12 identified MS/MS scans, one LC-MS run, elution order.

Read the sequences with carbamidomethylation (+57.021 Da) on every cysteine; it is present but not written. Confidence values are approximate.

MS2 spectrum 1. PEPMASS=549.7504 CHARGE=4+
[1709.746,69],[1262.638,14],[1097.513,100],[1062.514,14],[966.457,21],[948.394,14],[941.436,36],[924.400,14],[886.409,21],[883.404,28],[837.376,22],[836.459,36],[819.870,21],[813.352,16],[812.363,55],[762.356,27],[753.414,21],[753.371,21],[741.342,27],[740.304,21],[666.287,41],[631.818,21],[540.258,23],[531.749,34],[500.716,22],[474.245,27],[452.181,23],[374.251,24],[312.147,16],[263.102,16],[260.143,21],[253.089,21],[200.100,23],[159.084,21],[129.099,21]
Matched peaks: 1709.746 is y15 | 666.287 is y17^3+ | 531.749 is y9^2+ | 762.356 is y13^2+ | 374.251 is y3 | 200.100 is b2 | 540.258 is b5-H2O | 631.818 is y11^2+ | 819.870 is y14^2+ | 1062.514 is y9
Ranking: {"AQTWADTCTVGHDTYDARK": "90%"}
Elemental formula: C92H138N28O33S; Monoisotopic mass: 2194.9702 Da; Mass error: +1.1 ppm; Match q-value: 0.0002; Measured neutral mass: 2194.972 Da

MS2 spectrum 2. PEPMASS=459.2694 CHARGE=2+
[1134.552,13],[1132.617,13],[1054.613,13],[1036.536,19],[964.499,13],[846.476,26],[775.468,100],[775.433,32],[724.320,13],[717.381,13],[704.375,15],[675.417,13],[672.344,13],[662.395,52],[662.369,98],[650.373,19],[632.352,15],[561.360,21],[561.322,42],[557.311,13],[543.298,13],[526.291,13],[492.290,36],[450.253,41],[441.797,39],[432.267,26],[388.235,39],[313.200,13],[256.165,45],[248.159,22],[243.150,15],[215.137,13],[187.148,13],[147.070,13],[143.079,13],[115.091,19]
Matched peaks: 662.369 is y6 | 256.165 is b3 | 561.322 is y5 | 388.235 is y7^2+ | 248.159 is y2
Ranking: {"AALTEALTK": "98%"}
Elemental formula: C40H72N10O14; Monoisotopic mass: 916.5229 Da; Mass error: +1.4 ppm; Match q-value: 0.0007; Measured neutral mass: 916.524 Da

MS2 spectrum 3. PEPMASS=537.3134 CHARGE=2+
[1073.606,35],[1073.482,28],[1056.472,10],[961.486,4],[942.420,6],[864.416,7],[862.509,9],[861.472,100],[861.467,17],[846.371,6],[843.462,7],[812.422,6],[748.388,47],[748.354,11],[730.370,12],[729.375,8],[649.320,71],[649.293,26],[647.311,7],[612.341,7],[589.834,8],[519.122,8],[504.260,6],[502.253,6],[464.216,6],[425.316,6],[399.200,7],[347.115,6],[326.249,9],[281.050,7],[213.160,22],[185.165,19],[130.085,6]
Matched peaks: 649.320 is y7 | 748.388 is y8 | 213.160 is b2 | 185.165 is a2 | 861.467 is y9 | 730.370 is y8-H2O | 326.249 is b3 | 843.462 is y9-H2O | 425.316 is b4 | 130.085 is y1-NH3
Ranking: {"VILVGDSSVGK": "90%"}
Elemental formula: C47H84N12O16; Monoisotopic mass: 1072.6128 Da; Mass error: -0.5 ppm; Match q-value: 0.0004; Measured neutral mass: 1072.612 Da

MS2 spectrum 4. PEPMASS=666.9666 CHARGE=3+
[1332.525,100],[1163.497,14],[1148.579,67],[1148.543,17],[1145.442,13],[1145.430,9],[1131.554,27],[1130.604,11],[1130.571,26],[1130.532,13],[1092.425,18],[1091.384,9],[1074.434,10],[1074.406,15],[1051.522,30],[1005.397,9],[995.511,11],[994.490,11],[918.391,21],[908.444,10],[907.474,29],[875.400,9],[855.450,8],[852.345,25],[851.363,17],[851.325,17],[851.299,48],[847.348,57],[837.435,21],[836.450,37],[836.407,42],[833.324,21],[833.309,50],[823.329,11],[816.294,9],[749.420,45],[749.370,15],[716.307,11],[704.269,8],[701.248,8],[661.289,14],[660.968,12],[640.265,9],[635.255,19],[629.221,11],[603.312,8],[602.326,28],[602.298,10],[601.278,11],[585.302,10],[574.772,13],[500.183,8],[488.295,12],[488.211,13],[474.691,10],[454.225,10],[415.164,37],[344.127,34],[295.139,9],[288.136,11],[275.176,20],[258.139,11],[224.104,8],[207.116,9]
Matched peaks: 1148.579 is y11 | 833.309 is b7-H2O | 1051.522 is y10 | 907.474 is y8 | 602.326 is y5 | 1131.554 is y11-NH3 | 1130.571 is y11-H2O | 275.176 is y2 | 635.255 is b5 | 1092.425 is b10 | 851.325 is b7 | 1074.406 is b10-H2O | 661.289 is prec-NH3^3+ | 488.211 is b4 | 1145.442 is b11-H2O | 660.968 is prec-H2O^3+ | 288.136 is b2 | 823.329 is a7 | 994.490 is y9 | 585.302 is y5-NH3 | 1005.397 is b9 | 704.269 is b6-H2O
Ranking: {"WTAEM[Oxidation]SEPGSASFNNVQK": "99%"}
Elemental formula: C85H127N23O31S; Monoisotopic mass: 1997.8789 Da; Mass error: -0.5 ppm; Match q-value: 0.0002; Measured neutral mass: 1997.878 Da

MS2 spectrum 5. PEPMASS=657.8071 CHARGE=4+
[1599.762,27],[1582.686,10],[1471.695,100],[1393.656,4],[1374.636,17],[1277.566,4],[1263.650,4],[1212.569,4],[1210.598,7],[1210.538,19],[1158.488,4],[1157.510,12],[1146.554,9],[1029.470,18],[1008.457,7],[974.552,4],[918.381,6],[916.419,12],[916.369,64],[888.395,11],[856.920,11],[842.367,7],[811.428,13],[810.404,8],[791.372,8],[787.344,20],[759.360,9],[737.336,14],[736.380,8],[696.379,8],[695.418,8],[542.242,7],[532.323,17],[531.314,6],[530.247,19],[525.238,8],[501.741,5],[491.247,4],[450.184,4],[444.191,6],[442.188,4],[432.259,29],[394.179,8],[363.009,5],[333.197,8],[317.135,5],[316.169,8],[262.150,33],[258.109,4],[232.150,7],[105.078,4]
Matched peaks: 1471.695 is y12 | 916.369 is b8 | 262.150 is y2 | 1599.762 is y13 | 787.344 is b7 | 1029.470 is b9 | 1374.636 is y11 | 1157.510 is b10 | 856.920 is y14^2+ | 759.360 is y6 | 1146.554 is y9 | 791.372 is y13-H2O^2+ | 450.184 is b8-NH3^2+ | 258.109 is EQ internal
Ranking: {"NRDSGEQELQPLDNLCRPEDSR": "90%"}
Elemental formula: C104H170N36O42S; Monoisotopic mass: 2627.1994 Da; Mass error: -0.0 ppm; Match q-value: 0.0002; Measured neutral mass: 2627.199 Da

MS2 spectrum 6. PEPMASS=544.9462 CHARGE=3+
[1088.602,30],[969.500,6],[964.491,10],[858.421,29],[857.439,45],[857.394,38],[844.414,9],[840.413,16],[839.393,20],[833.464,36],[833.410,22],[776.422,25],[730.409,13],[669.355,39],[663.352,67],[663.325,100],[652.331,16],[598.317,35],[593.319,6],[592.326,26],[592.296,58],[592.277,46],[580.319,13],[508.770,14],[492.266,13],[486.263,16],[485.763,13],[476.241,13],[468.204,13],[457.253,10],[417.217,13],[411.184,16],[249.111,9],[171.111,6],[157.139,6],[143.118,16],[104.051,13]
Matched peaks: 663.325 is y7 | 592.296 is y6 | 669.355 is b7 | 598.317 is b6 | 776.422 is y8 | 839.393 is b9-H2O | 143.118 is IG-CO internal | 411.184 is b4-NH3 | 652.331 is b7-NH3 | 468.204 is b5-NH3 | 104.051 is immonium M | 417.217 is y9^2+ | 580.319 is b6-H2O | 964.491 is y10 | 171.111 is IG internal
Ranking: {"QADIGIAMGIAGSDVSK": "90%"}
Elemental formula: C68H117N19O25S; Monoisotopic mass: 1631.8189 Da; Mass error: -1.3 ppm; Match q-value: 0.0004; Measured neutral mass: 1631.817 Da

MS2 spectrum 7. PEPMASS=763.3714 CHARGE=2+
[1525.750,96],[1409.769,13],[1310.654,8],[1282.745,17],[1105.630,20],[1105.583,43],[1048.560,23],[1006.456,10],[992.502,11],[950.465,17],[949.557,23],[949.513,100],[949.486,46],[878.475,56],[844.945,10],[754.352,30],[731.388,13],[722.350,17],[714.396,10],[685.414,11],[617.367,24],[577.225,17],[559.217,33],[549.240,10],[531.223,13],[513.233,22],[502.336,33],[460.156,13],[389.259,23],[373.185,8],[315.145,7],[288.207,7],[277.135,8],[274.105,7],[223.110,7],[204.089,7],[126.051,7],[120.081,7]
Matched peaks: 949.513 is y8 | 878.475 is y7 | 1105.583 is y10 | 502.336 is y4 | 559.217 is b6-H2O | 754.352 is prec-H2O^2+ | 617.367 is y5 | 1048.560 is y9 | 513.233 is b6-CH4SO | 577.225 is b6 | 460.156 is b5-H2O | 120.081 is immonium F | 274.105 is b3 | 288.207 is y2
Ranking: {"TDGM[Oxidation]GVANFDLTIR": "99%"}
Elemental formula: C64H104N18O23S; Monoisotopic mass: 1524.7242 Da; Mass error: +2.6 ppm; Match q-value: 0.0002; Measured neutral mass: 1524.728 Da

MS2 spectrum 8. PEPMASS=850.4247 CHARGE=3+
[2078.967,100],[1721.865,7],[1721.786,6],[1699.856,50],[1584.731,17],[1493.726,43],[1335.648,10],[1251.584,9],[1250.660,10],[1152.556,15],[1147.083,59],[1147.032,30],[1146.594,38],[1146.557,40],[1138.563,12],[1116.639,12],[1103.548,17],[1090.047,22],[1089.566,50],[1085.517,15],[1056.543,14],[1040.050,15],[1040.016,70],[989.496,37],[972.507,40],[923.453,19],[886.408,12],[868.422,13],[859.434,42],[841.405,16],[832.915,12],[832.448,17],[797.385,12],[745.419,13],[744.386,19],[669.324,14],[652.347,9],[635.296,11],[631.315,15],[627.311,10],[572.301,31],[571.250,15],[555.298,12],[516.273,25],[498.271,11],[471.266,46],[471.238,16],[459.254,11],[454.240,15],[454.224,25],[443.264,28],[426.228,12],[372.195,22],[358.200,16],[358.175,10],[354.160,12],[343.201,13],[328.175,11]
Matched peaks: 2078.967 is y19 | 1040.016 is y19^2+ | 1089.566 is y20^2+ | 471.266 is b5 | 1493.726 is y13 | 859.434 is y16-NH3^2+ | 972.507 is y9 | 1146.557 is y21^2+ | 989.496 is y18^2+ | 572.301 is b6 | 443.264 is a5 | 454.224 is b5-NH3 | 516.273 is y5 | 372.195 is b4 | 744.386 is y7 | 923.453 is y17-NH3^2+ | 1103.548 is y10 | 841.405 is y8-H2O | 1085.517 is y10-H2O | 631.315 is y6 | 669.324 is b7-H2O | 1056.543 is b11 | 343.201 is VDK internal | 868.422 is b9-H2O | 797.385 is b8-H2O | 498.271 is y5-H2O | 459.254 is y4
Ranking: {"SGINVTDQAAVDKFMLDLDGTPNK": "90%"}
Elemental formula: C109H177N29O39S; Monoisotopic mass: 2548.2479 Da; Mass error: +1.7 ppm; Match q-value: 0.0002; Measured neutral mass: 2548.252 Da

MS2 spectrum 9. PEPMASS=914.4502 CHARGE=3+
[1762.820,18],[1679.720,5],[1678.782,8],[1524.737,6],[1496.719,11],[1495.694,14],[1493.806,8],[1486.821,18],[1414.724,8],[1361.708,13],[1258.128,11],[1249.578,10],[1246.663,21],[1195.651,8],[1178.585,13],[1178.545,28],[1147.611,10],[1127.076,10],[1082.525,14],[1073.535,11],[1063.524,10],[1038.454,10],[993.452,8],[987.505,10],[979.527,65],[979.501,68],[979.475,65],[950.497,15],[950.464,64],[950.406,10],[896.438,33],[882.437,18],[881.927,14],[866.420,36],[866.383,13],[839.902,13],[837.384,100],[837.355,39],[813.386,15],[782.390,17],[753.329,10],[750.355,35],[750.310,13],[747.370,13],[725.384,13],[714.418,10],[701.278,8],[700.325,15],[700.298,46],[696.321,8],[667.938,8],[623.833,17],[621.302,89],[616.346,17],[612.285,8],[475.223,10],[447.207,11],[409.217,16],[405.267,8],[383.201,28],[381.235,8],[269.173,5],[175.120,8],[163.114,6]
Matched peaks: 837.384 is y7 | 621.302 is y5 | 979.501 is b9 | 950.464 is y8 | 866.420 is b8 | 750.355 is y6 | 896.438 is b17^2+ | 1246.663 is b12 | 1762.820 is y16 | 623.833 is b12^2+ | 782.390 is b15^2+ | 409.217 is y3 | 1495.694 is y13 | 881.927 is y16^2+ | 839.902 is b16^2+ | 1361.708 is b13 | 1178.585 is y10 | 753.329 is b7 | 987.505 is b19-H2O^2+ | 1063.524 is y9 | 1147.611 is b11 | 696.321 is b6 | 175.120 is y1 | 1678.782 is b16
Ranking: {"HQSQQSGLLPAVDMADILSEPDYAR": "90%"}
Elemental formula: C117H185N33O41S; Monoisotopic mass: 2740.3126 Da; Mass error: +5.9 ppm; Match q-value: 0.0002; Measured neutral mass: 2740.329 Da

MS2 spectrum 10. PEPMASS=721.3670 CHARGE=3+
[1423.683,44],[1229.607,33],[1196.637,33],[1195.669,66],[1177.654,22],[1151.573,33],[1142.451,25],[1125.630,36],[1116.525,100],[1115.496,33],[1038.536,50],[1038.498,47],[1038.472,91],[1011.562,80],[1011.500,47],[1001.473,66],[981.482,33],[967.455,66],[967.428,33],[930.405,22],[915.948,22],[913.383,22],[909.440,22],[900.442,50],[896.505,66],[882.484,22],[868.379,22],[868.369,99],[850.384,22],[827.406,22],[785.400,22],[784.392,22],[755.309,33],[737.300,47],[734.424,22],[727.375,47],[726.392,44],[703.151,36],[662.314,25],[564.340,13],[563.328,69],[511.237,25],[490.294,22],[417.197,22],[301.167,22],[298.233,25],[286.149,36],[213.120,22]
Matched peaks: 563.328 is y5 | 896.505 is y8 | 967.455 is b9 | 1195.669 is y11 | 737.300 is b7-H2O | 1011.500 is y9 | 1038.498 is b10 | 726.392 is y6 | 755.309 is b7 | 1151.573 is b11 | 511.237 is b10-NH3^2+ | 662.314 is b13^2+ | 827.406 is b16-NH3^2+ | 850.384 is b8-H2O | 868.379 is b8 | 1177.654 is y11-H2O
Ranking: {"ESGTHDQLVALDGLYATMLK": "90%"}
Elemental formula: C94H152N24O32S; Monoisotopic mass: 2161.0725 Da; Mass error: +3.1 ppm; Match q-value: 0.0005; Measured neutral mass: 2161.079 Da

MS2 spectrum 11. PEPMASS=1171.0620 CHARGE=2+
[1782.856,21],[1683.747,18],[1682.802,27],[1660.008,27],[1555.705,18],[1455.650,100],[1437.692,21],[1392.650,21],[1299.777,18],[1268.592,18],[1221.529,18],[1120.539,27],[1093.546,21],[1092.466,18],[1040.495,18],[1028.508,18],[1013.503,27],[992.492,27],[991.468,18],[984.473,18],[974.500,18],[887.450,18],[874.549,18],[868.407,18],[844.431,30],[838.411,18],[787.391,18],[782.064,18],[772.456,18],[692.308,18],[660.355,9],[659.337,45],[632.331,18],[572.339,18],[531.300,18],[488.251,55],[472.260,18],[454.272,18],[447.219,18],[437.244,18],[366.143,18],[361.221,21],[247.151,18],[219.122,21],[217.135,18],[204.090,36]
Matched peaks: 1455.650 is y12 | 488.251 is y4 | 659.337 is b6 | 844.431 is y7 | 1682.802 is y14 | 1013.503 is y17^2+ | 472.260 is PFVQ internal | 787.391 is b7 | 991.468 is y8 | 1028.508 is y9-CH4SO
Ranking: {"SDLPFVQVSEFTM[Oxidation]LNEPESR": "90%"}
Elemental formula: C102H157N25O36S; Monoisotopic mass: 2340.0944 Da; Mass error: +6.4 ppm; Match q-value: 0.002; Measured neutral mass: 2340.109 Da

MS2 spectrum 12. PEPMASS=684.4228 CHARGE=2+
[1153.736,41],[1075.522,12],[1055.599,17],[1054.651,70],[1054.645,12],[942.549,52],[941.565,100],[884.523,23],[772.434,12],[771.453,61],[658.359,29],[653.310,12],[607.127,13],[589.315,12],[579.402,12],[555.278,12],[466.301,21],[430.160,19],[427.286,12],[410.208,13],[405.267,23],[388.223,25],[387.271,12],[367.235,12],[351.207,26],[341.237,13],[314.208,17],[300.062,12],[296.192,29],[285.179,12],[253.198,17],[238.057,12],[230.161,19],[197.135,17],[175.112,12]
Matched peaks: 941.565 is y8 | 771.453 is y6 | 658.359 is y5 | 296.192 is b3-H2O | 884.523 is y7 | 466.301 is b5-H2O | 314.208 is b3 | 427.286 is b4 | 1054.645 is y9
Ranking: {"LTVIGLLNQLQR": "90%"}
Elemental formula: C61H110N18O17; Monoisotopic mass: 1366.8296 Da; Mass error: +1.0 ppm; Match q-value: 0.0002; Measured neutral mass: 1366.831 Da

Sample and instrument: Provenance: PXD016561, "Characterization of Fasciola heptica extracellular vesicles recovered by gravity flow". This one is from Fasciola hepatica. Sample conditions: material: extracellular vesicles from excretory-secretory products; time: adult stage, 5 h culture; extract: gravity flow dialysis isolation. Digest: trypsin.